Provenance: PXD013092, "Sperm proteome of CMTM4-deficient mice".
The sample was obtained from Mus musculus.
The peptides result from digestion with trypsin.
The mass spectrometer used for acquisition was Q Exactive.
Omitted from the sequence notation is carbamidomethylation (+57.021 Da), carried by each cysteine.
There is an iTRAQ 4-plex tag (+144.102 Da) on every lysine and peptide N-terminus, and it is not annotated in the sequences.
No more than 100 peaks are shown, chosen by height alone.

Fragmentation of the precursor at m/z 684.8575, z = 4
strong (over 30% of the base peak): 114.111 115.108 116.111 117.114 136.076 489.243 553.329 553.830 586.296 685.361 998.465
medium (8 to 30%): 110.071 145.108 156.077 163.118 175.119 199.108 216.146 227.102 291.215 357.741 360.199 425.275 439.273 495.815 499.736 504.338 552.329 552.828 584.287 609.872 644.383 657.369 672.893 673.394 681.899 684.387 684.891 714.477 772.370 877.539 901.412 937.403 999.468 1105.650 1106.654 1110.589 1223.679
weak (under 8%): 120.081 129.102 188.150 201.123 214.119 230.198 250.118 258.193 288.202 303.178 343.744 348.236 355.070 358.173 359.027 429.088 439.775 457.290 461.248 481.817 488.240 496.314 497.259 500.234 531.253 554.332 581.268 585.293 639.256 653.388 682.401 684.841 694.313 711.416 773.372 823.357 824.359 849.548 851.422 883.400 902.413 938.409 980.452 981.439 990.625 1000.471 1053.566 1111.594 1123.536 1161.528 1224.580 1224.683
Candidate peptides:
  SKPLYLDISGVNYPESTSHGQR: near certain, 99%
Theoretical neutral mass: 2735.4122 Da | Precursor mass error: -4.1 ppm | Bonds covered: 17 of 21 | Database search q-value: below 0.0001 | Measured neutral mass: 2735.401 Da
Peaks accounted for: 175.119: y1, 303.178: y2, 360.199: y3, 497.259: y4, 584.287: y5, 772.370: y7, 901.412: y8, 998.465: y9, 499.736: y9^2, 1161.528: y10, 581.268: y10^2, 504.338: b2, 714.477: b4, 357.741: b4^2, 877.539: b5, 439.273: b5^2, 990.625: b6, 495.815: b6^2, 1105.650: b7, 553.329: b7^2, 609.872: b8^2, 653.388: b9^2, 681.899: b10^2, 883.400: y8-18, 980.452: y9-18, 981.439: y9-17, 644.383: b9-18^2, 672.893: b10-18^2, 849.548: a5, 199.108: int PE-28, 201.123: int IS, 214.119: int VN, 227.102: int PE, 358.173: int SGVN, 110.071: Imm-H, 136.076: Imm-Y, 145.108: whole tag, 114.111: reporter, 115.108: reporter, 116.111: reporter, 117.114: reporter, 439.775: b5^2+i, 496.314: b6^2+i, 500.234: y9^2+i, 553.830: b7^2+i, 554.332: b7^2+2i, 585.293: y5+i, 673.394: b10-18^2+i, 682.401: b10^2+i, 773.372: y7+i, 902.413: y8+i, 999.468: y9+i, 1000.471: y9+2i, 1106.654: b7+i